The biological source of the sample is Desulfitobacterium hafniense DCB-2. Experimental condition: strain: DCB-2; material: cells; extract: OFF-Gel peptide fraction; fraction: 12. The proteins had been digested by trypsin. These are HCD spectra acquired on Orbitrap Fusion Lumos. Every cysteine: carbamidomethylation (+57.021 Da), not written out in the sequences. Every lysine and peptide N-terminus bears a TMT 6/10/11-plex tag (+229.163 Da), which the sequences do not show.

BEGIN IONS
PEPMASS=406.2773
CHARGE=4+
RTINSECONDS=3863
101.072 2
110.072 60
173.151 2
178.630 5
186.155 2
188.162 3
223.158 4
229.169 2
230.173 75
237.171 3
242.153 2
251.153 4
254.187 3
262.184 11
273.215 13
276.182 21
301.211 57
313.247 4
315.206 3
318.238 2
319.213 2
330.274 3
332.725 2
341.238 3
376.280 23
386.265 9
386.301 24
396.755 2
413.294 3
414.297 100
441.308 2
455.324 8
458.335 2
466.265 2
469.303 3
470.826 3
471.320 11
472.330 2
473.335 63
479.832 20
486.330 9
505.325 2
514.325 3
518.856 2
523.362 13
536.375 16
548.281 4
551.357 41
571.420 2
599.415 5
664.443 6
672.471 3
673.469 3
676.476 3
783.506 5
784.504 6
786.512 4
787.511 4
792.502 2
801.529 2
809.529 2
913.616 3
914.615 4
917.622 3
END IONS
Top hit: AIHLQKPK 99%
Modified residues: only the fixed ones
Protein's organism: Desulfitobacterium hafniense
Order not fixed by the main ion series: none
Interpreted peaks:
m/z 101.072: imm Q
m/z 110.072: imm H
m/z 223.158: int IH-CO
m/z 230.173: intact tag
m/z 237.171: y2 2+
m/z 242.153: int LQ
m/z 251.153: int IH
m/z 273.215: a1
m/z 276.182: b3 2+
m/z 301.211: b1
m/z 332.725: b4 2+
m/z 376.280: y1
m/z 386.301: a2
m/z 396.755: b5 2+
m/z 414.297: b2
m/z 455.324: y2-H2O
m/z 458.335: int QK-CO
m/z 471.320: y4-NH3 2+
m/z 473.335: y2
m/z 479.832: y4 2+
m/z 486.330: int QK
m/z 523.362: a3
m/z 536.375: y5 2+
m/z 551.357: b3
m/z 599.415: int LQK
m/z 664.443: b4
m/z 792.502: b5